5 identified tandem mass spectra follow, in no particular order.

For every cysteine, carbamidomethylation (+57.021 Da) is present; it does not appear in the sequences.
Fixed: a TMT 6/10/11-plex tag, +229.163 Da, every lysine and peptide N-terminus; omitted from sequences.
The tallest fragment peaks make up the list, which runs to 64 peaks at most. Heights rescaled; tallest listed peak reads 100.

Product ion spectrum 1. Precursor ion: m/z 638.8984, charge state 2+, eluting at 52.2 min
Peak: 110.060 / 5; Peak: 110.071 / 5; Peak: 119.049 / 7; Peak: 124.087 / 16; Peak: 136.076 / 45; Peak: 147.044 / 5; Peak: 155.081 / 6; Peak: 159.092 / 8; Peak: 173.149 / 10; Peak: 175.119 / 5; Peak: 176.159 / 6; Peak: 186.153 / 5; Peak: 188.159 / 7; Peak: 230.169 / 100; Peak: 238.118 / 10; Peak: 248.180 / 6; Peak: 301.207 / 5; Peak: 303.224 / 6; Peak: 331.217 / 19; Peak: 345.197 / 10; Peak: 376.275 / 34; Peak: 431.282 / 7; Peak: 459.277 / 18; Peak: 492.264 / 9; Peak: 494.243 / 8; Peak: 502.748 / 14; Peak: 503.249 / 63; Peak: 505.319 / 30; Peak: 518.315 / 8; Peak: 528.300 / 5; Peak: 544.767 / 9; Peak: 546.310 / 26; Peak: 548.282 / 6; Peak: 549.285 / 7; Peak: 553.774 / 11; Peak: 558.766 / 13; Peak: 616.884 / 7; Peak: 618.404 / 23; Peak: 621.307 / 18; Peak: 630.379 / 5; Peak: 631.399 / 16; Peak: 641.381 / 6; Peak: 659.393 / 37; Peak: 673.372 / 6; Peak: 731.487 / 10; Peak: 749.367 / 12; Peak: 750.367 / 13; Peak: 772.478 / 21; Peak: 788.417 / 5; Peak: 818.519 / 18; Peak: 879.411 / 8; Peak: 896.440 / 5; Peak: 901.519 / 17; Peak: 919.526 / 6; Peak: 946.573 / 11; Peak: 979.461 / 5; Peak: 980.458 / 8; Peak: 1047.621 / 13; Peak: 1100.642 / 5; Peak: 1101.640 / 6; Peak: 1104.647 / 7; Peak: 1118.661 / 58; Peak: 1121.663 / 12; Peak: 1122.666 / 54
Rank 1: TQSLIEK (0.98)
Share of listed intensity explained: 43%
Bond coverage: 6 of 6
Labelled peaks:
Peak: 110.060 / 5 = unknown; Peak: 110.071 / 5 = unknown; Peak: 119.049 / 7 = unknown; Peak: 124.087 / 16 = unknown; Peak: 136.076 / 45 = unknown; Peak: 147.044 / 5 = unknown; Peak: 155.081 / 6 = unknown; Peak: 159.092 / 8 = unknown; Peak: 173.149 / 10 = unknown; Peak: 175.119 / 5 = unknown; Peak: 176.159 / 6 = unknown; Peak: 186.153 / 5 = unknown; Peak: 188.159 / 7 = unknown; Peak: 230.169 / 100 = intact tag; Peak: 238.118 / 10 = unknown; Peak: 248.180 / 6 = unknown; Peak: 301.207 / 5 = unknown; Peak: 303.224 / 6 = a1+; Peak: 331.217 / 19 = b1+; Peak: 345.197 / 10 = unknown; Peak: 376.275 / 34 = y1+; Peak: 431.282 / 7 = a2+; Peak: 459.277 / 18 = b2+; Peak: 492.264 / 9 = unknown; Peak: 494.243 / 8 = unknown; Peak: 502.748 / 14 = unknown; Peak: 503.249 / 63 = unknown; Peak: 505.319 / 30 = y2+; Peak: 518.315 / 8 = a3+; Peak: 528.300 / 5 = b3-H2O+; Peak: 544.767 / 9 = unknown; Peak: 546.310 / 26 = b3+; Peak: 548.282 / 6 = unknown; Peak: 549.285 / 7 = unknown; Peak: 553.774 / 11 = unknown; Peak: 558.766 / 13 = unknown; Peak: 616.884 / 7 = unknown; Peak: 618.404 / 23 = y3+; Peak: 621.307 / 18 = unknown; Peak: 630.379 / 5 = p-NH3++; Peak: 631.399 / 16 = a4+; Peak: 641.381 / 6 = b4-H2O+; Peak: 659.393 / 37 = b4+; Peak: 673.372 / 6 = unknown; Peak: 731.487 / 10 = y4+; Peak: 749.367 / 12 = unknown; Peak: 750.367 / 13 = unknown; Peak: 772.478 / 21 = b5+; Peak: 788.417 / 5 = unknown; Peak: 818.519 / 18 = y5+; Peak: 879.411 / 8 = unknown; Peak: 896.440 / 5 = unknown; Peak: 901.519 / 17 = b6+; Peak: 919.526 / 6 = unknown; Peak: 946.573 / 11 = y6+; Peak: 979.461 / 5 = unknown; Peak: 980.458 / 8 = unknown; Peak: 1047.621 / 13 = unknown; Peak: 1100.642 / 5 = unknown; Peak: 1101.640 / 6 = unknown; Peak: 1104.647 / 7 = unknown; Peak: 1118.661 / 58 = unknown; Peak: 1121.663 / 12 = unknown; Peak: 1122.666 / 54 = unknown

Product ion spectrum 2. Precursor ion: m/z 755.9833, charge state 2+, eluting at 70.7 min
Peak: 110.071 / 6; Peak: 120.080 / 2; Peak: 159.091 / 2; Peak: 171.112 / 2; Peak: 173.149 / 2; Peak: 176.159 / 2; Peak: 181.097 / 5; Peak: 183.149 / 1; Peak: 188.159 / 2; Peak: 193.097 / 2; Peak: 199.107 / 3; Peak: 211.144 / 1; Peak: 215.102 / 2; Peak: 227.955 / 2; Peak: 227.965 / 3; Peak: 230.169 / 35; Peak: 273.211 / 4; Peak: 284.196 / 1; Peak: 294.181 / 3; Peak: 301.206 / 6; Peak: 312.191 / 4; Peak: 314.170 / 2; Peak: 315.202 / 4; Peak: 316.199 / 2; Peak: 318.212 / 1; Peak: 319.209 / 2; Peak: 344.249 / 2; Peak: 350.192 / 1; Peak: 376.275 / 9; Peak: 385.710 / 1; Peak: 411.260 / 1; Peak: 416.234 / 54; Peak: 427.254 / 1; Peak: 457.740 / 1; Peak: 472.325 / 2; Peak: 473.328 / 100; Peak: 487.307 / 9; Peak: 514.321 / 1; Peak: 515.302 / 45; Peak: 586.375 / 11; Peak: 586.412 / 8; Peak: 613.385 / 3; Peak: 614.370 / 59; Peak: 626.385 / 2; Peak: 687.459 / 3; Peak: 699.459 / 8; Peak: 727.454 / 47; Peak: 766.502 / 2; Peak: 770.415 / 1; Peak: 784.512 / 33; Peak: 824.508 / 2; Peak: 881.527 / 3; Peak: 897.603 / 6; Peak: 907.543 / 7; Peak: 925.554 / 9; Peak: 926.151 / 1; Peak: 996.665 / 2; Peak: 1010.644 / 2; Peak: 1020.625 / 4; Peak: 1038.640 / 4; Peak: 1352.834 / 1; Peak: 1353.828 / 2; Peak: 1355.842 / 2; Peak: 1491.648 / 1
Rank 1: ADVVLPTIPK (0.99)
Share of listed intensity explained: 90%
Bond coverage: 9 of 9
Labelled peaks:
Peak: 110.071 / 6 = unknown; Peak: 120.080 / 2 = unknown; Peak: 159.091 / 2 = unknown; Peak: 171.112 / 2 = int. PT-CO; Peak: 173.149 / 2 = unknown; Peak: 176.159 / 2 = unknown; Peak: 181.097 / 5 = int. PT-H2O; Peak: 183.149 / 1 = int. LP-CO; Peak: 188.159 / 2 = unknown; Peak: 193.097 / 2 = unknown; Peak: 199.107 / 3 = int. PT; Peak: 211.144 / 1 = int. LP; Peak: 215.102 / 2 = int. DV; Peak: 227.955 / 2 = unknown; Peak: 227.965 / 3 = unknown; Peak: 230.169 / 35 = intact tag; Peak: 273.211 / 4 = a1+; Peak: 284.196 / 1 = unknown; Peak: 294.181 / 3 = int. LPT-H2O; Peak: 301.206 / 6 = b1+; Peak: 312.191 / 4 = int. LPT; Peak: 314.170 / 2 = int. DVV; Peak: 315.202 / 4 = unknown; Peak: 316.199 / 2 = unknown; Peak: 318.212 / 1 = unknown; Peak: 319.209 / 2 = unknown; Peak: 344.249 / 2 = unknown; Peak: 350.192 / 1 = unknown; Peak: 376.275 / 9 = y1+; Peak: 385.710 / 1 = unknown; Peak: 411.260 / 1 = int. VLPT; Peak: 416.234 / 54 = b2+; Peak: 427.254 / 1 = int. DVVL; Peak: 457.740 / 1 = unknown; Peak: 472.325 / 2 = unknown; Peak: 473.328 / 100 = y2+; Peak: 487.307 / 9 = a3+; Peak: 514.321 / 1 = unknown; Peak: 515.302 / 45 = b3+; Peak: 586.375 / 11 = a4+; Peak: 586.412 / 8 = y3+; Peak: 613.385 / 3 = unknown; Peak: 614.370 / 59 = b4+; Peak: 626.385 / 2 = unknown; Peak: 687.459 / 3 = y4+; Peak: 699.459 / 8 = a5+; Peak: 727.454 / 47 = b5+; Peak: 766.502 / 2 = y5-H2O+; Peak: 770.415 / 1 = unknown; Peak: 784.512 / 33 = y5+; Peak: 824.508 / 2 = b6+; Peak: 881.527 / 3 = unknown; Peak: 897.603 / 6 = y6+; Peak: 907.543 / 7 = b7-H2O+; Peak: 925.554 / 9 = b7+; Peak: 926.151 / 1 = unknown; Peak: 996.665 / 2 = y7+; Peak: 1010.644 / 2 = a8+; Peak: 1020.625 / 4 = b8-H2O+; Peak: 1038.640 / 4 = b8+; Peak: 1352.834 / 1 = unknown; Peak: 1353.828 / 2 = unknown; Peak: 1355.842 / 2 = unknown; Peak: 1491.648 / 1 = unknown

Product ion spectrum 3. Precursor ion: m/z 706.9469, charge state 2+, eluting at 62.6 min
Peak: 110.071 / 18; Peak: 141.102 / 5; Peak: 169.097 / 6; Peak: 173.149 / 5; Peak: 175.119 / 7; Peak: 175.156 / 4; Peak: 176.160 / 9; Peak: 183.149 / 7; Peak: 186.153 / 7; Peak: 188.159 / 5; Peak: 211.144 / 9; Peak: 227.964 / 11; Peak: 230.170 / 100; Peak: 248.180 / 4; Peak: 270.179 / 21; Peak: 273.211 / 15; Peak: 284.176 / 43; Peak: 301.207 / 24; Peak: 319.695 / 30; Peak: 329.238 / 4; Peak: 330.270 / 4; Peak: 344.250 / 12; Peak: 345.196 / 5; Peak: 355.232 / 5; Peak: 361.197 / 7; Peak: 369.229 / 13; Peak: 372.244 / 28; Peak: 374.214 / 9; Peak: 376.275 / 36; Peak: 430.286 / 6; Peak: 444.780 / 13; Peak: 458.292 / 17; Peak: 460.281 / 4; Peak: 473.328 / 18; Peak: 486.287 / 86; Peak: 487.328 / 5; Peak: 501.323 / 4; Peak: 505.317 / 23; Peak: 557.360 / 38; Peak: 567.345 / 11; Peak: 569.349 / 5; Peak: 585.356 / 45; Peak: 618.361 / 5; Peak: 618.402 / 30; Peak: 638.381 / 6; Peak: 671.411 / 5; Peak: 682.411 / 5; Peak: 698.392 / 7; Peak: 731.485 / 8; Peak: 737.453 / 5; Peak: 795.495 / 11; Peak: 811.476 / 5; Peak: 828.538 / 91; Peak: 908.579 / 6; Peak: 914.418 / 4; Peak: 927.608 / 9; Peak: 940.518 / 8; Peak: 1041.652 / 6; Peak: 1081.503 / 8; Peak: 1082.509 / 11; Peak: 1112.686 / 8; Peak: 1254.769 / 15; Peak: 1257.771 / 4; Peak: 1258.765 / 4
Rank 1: AANVPILEK (0.99)
Share of listed intensity explained: 63%
Bond coverage: 8 of 8
Labelled peaks:
Peak: 110.071 / 18 = unknown; Peak: 141.102 / 5 = unknown; Peak: 169.097 / 6 = unknown; Peak: 173.149 / 5 = unknown; Peak: 175.119 / 7 = unknown; Peak: 175.156 / 4 = unknown; Peak: 176.160 / 9 = unknown; Peak: 183.149 / 7 = int. PI-CO; Peak: 186.153 / 7 = unknown; Peak: 188.159 / 5 = unknown; Peak: 211.144 / 9 = int. PI; Peak: 227.964 / 11 = unknown; Peak: 230.170 / 100 = intact tag; Peak: 248.180 / 4 = unknown; Peak: 270.179 / 21 = unknown; Peak: 273.211 / 15 = a1+; Peak: 284.176 / 43 = unknown; Peak: 301.207 / 24 = b1+; Peak: 319.695 / 30 = unknown; Peak: 329.238 / 4 = unknown; Peak: 330.270 / 4 = unknown; Peak: 344.250 / 12 = a2+; Peak: 345.196 / 5 = unknown; Peak: 355.232 / 5 = unknown; Peak: 361.197 / 7 = unknown; Peak: 369.229 / 13 = unknown; Peak: 372.244 / 28 = b2+; Peak: 374.214 / 9 = unknown; Peak: 376.275 / 36 = y1+; Peak: 430.286 / 6 = unknown; Peak: 444.780 / 13 = unknown; Peak: 458.292 / 17 = a3+; Peak: 460.281 / 4 = unknown; Peak: 473.328 / 18 = unknown; Peak: 486.287 / 86 = b3+; Peak: 487.328 / 5 = unknown; Peak: 501.323 / 4 = unknown; Peak: 505.317 / 23 = y2+; Peak: 557.360 / 38 = a4+; Peak: 567.345 / 11 = b4-H2O+; Peak: 569.349 / 5 = unknown; Peak: 585.356 / 45 = b4+; Peak: 618.361 / 5 = unknown; Peak: 618.402 / 30 = y3+; Peak: 638.381 / 6 = unknown; Peak: 671.411 / 5 = unknown; Peak: 682.411 / 5 = b5+; Peak: 698.392 / 7 = unknown; Peak: 731.485 / 8 = y4+; Peak: 737.453 / 5 = unknown; Peak: 795.495 / 11 = b6+; Peak: 811.476 / 5 = unknown; Peak: 828.538 / 91 = y5+; Peak: 908.579 / 6 = b7+; Peak: 914.418 / 4 = unknown; Peak: 927.608 / 9 = y6+; Peak: 940.518 / 8 = unknown; Peak: 1041.652 / 6 = y7+; Peak: 1081.503 / 8 = unknown; Peak: 1082.509 / 11 = unknown; Peak: 1112.686 / 8 = y8+; Peak: 1254.769 / 15 = unknown; Peak: 1257.771 / 4 = unknown; Peak: 1258.765 / 4 = unknown

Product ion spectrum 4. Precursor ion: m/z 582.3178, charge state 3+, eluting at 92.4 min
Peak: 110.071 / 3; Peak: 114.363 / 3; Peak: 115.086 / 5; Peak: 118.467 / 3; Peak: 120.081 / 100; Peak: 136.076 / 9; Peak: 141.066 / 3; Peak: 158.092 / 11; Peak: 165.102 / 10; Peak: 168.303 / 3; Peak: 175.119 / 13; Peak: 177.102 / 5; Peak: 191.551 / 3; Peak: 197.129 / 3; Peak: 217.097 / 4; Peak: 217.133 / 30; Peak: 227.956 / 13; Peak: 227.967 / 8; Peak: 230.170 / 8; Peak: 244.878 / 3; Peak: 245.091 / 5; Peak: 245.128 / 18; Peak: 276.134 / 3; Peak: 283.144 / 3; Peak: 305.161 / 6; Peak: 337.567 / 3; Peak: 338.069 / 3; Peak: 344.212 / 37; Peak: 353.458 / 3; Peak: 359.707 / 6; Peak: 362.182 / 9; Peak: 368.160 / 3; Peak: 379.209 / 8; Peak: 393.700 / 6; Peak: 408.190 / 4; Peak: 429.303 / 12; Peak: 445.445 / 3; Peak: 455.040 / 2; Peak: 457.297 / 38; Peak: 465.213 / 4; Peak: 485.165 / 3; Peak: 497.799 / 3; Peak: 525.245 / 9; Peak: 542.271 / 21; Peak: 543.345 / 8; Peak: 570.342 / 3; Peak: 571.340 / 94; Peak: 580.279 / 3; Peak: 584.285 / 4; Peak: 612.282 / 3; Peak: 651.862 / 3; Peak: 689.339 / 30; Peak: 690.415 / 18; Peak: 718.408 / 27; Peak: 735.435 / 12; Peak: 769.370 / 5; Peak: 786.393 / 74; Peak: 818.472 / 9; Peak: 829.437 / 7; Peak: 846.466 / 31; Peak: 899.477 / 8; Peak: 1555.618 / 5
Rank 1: NLNFQLPFYGFR (0.99)
Share of listed intensity explained: 84%
Bond coverage: 10 of 11
Labelled peaks:
Peak: 110.071 / 3 = unknown; Peak: 114.363 / 3 = unknown; Peak: 115.086 / 5 = unknown; Peak: 118.467 / 3 = unknown; Peak: 120.081 / 100 = F immonium; Peak: 136.076 / 9 = Y immonium; Peak: 141.066 / 3 = unknown; Peak: 158.092 / 11 = y1-NH3+; Peak: 165.102 / 10 = unknown; Peak: 168.303 / 3 = unknown; Peak: 175.119 / 13 = y1+; Peak: 177.102 / 5 = unknown; Peak: 191.551 / 3 = unknown; Peak: 197.129 / 3 = unknown; Peak: 217.097 / 4 = unknown; Peak: 217.133 / 30 = int. PF-CO; Peak: 227.956 / 13 = unknown; Peak: 227.967 / 8 = unknown; Peak: 230.170 / 8 = intact tag; Peak: 244.878 / 3 = unknown; Peak: 245.091 / 5 = unknown; Peak: 245.128 / 18 = int. PF; Peak: 276.134 / 3 = int. FQ; Peak: 283.144 / 3 = unknown; Peak: 305.161 / 6 = y2-NH3+; Peak: 337.567 / 3 = unknown; Peak: 338.069 / 3 = unknown; Peak: 344.212 / 37 = b1+; Peak: 353.458 / 3 = unknown; Peak: 359.707 / 6 = unknown; Peak: 362.182 / 9 = y3-NH3+; Peak: 368.160 / 3 = int. FYG; Peak: 379.209 / 8 = y3+; Peak: 393.700 / 6 = y6++; Peak: 408.190 / 4 = int. PFY; Peak: 429.303 / 12 = a2+; Peak: 445.445 / 3 = unknown; Peak: 455.040 / 2 = unknown; Peak: 457.297 / 38 = b2+; Peak: 465.213 / 4 = int. PFYG; Peak: 485.165 / 3 = unknown; Peak: 497.799 / 3 = unknown; Peak: 525.245 / 9 = y4-NH3+; Peak: 542.271 / 21 = y4+; Peak: 543.345 / 8 = a3+; Peak: 570.342 / 3 = unknown; Peak: 571.340 / 94 = b3+; Peak: 580.279 / 3 = unknown; Peak: 584.285 / 4 = unknown; Peak: 612.282 / 3 = int. PFYGF; Peak: 651.862 / 3 = unknown; Peak: 689.339 / 30 = y5+; Peak: 690.415 / 18 = a4+; Peak: 718.408 / 27 = b4+; Peak: 735.435 / 12 = unknown; Peak: 769.370 / 5 = y6-NH3+; Peak: 786.393 / 74 = y6+; Peak: 818.472 / 9 = a5+; Peak: 829.437 / 7 = b5-NH3+; Peak: 846.466 / 31 = b5+; Peak: 899.477 / 8 = y7+; Peak: 1555.618 / 5 = unknown

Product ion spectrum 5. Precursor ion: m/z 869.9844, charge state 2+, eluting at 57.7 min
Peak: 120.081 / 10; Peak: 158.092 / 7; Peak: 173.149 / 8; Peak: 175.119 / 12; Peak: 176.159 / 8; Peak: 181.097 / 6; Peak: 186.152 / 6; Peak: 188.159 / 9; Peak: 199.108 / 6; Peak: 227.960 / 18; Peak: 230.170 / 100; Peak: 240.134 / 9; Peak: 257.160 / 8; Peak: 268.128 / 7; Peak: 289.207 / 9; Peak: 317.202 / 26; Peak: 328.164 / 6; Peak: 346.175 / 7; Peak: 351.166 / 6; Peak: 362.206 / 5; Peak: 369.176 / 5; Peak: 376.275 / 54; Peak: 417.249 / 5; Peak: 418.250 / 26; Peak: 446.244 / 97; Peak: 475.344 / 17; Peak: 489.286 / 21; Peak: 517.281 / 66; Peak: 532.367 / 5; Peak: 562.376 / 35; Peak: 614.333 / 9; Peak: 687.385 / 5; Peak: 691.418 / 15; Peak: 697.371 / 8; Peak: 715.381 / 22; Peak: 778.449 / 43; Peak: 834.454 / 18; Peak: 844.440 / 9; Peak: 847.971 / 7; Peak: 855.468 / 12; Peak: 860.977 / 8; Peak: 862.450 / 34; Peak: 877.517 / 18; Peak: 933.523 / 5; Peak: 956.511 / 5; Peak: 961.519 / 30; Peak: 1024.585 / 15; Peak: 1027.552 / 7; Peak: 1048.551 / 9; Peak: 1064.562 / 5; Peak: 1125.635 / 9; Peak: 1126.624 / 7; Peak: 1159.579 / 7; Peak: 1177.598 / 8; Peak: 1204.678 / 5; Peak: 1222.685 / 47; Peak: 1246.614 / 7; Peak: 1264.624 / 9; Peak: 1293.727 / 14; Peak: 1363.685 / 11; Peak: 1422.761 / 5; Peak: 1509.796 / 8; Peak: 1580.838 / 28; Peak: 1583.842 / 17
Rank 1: SEAPTFVSESVK (0.99)
Share of listed intensity explained: 80%
Bond coverage: 11 of 11
Labelled peaks:
Peak: 120.081 / 10 = F immonium; Peak: 158.092 / 7 = unknown; Peak: 173.149 / 8 = unknown; Peak: 175.119 / 12 = unknown; Peak: 176.159 / 8 = unknown; Peak: 181.097 / 6 = int. PT-H2O; Peak: 186.152 / 6 = unknown; Peak: 188.159 / 9 = unknown; Peak: 199.108 / 6 = int. PT; Peak: 227.960 / 18 = unknown; Peak: 230.170 / 100 = intact tag; Peak: 240.134 / 9 = unknown; Peak: 257.160 / 8 = unknown; Peak: 268.128 / 7 = unknown; Peak: 289.207 / 9 = a1+; Peak: 317.202 / 26 = b1+; Peak: 328.164 / 6 = int. PTF-H2O; Peak: 346.175 / 7 = int. PTF; Peak: 351.166 / 6 = unknown; Peak: 362.206 / 5 = unknown; Peak: 369.176 / 5 = unknown; Peak: 376.275 / 54 = y1+; Peak: 417.249 / 5 = unknown; Peak: 418.250 / 26 = a2+; Peak: 446.244 / 97 = b2+; Peak: 475.344 / 17 = y2+; Peak: 489.286 / 21 = a3+; Peak: 517.281 / 66 = b3+; Peak: 532.367 / 5 = unknown; Peak: 562.376 / 35 = y3+; Peak: 614.333 / 9 = b4+; Peak: 687.385 / 5 = a5+; Peak: 691.418 / 15 = y4+; Peak: 697.371 / 8 = b5-H2O+; Peak: 715.381 / 22 = b5+; Peak: 778.449 / 43 = y5+; Peak: 834.454 / 18 = a6+; Peak: 844.440 / 9 = b6-H2O+; Peak: 847.971 / 7 = unknown; Peak: 855.468 / 12 = unknown; Peak: 860.977 / 8 = p-H2O++; Peak: 862.450 / 34 = b6+; Peak: 877.517 / 18 = y6+; Peak: 933.523 / 5 = a7+; Peak: 956.511 / 5 = unknown; Peak: 961.519 / 30 = b7+; Peak: 1024.585 / 15 = y7+; Peak: 1027.552 / 7 = unknown; Peak: 1048.551 / 9 = b8+; Peak: 1064.562 / 5 = unknown; Peak: 1125.635 / 9 = y8+; Peak: 1126.624 / 7 = unknown; Peak: 1159.579 / 7 = b9-H2O+; Peak: 1177.598 / 8 = b9+; Peak: 1204.678 / 5 = y9-H2O+; Peak: 1222.685 / 47 = y9+; Peak: 1246.614 / 7 = b10-H2O+; Peak: 1264.624 / 9 = b10+; Peak: 1293.727 / 14 = y10+; Peak: 1363.685 / 11 = b11+; Peak: 1422.761 / 5 = y11+; Peak: 1509.796 / 8 = unknown; Peak: 1580.838 / 28 = unknown; Peak: 1583.842 / 17 = unknown

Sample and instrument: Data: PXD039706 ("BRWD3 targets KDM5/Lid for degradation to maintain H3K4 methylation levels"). Biological source: Drosophila melanogaster. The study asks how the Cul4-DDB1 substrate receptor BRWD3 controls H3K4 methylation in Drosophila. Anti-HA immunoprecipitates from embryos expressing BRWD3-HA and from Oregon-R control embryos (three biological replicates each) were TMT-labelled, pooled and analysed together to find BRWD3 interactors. Experimental condition: material: embryos; time: 18-24 h after egg laying; extract: anti-HA immunoprecipitation; mixed conditions: BRWD3-HA IP and Oregon-R control IP, 3 replicates each. The peptides come from proteins digested with trypsin. For these measurements the instrument was Orbitrap Fusion and fragmentation was done by HCD.